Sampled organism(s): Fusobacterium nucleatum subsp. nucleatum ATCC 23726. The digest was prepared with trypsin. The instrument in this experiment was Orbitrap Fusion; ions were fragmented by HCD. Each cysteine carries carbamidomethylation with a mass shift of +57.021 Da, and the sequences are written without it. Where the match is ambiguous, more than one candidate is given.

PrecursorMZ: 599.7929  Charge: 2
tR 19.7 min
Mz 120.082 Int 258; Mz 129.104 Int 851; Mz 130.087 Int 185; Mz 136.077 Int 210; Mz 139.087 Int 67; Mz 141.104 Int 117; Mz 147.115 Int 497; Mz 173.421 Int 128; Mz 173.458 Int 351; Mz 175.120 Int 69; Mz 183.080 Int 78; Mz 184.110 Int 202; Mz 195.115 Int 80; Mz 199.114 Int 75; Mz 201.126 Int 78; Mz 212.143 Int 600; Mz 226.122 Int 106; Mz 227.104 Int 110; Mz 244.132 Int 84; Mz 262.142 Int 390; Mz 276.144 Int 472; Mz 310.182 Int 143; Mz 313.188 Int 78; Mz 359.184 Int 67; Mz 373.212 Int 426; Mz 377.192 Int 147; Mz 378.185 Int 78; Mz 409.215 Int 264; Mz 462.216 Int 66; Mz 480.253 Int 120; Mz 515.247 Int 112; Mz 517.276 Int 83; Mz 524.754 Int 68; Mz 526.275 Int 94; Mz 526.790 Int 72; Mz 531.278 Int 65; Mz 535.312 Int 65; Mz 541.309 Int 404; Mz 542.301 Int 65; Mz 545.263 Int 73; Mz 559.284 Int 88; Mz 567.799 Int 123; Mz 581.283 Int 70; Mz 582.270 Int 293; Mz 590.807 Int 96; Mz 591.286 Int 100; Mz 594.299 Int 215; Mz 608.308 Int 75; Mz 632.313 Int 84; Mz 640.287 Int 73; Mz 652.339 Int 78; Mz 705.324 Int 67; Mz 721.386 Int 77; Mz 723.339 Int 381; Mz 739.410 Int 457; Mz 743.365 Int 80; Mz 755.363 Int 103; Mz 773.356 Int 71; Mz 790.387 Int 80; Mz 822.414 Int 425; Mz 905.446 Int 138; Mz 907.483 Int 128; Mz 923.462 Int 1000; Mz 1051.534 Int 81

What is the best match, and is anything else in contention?
M(+15.99)KTVENAFDK (0.99)

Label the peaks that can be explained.
y1 147.115, y2 262.142, y3 409.215, y4 480.253, y5 594.299, y6 723.339, y7 822.414, y8 923.462, y9^2+ 526.275, b2 276.144, b3 377.192, b7 790.387, y1-H2O 129.104, y1-NH3 130.087, y2-H2O 244.132, y6-H2O 705.324, y8-H2O 905.446, y9-H2O^2+ 517.276, b2-CH4SO 212.143, b3-H2O 359.184, b5-CH4SO 541.309, b7-NH3 773.356, prec-CH4SO^2+ 567.799, prec-H2O^2+ 590.807, prec-NH3^2+ 591.286, imm F 120.082

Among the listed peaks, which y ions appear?
y1, y2, y3, y4, y5, y6, y7, y8 and y9.

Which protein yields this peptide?
Outer membrane autotransporter barrel domain protein (HMPREF0397_1639, D5REK4), residues 3152 to 3161.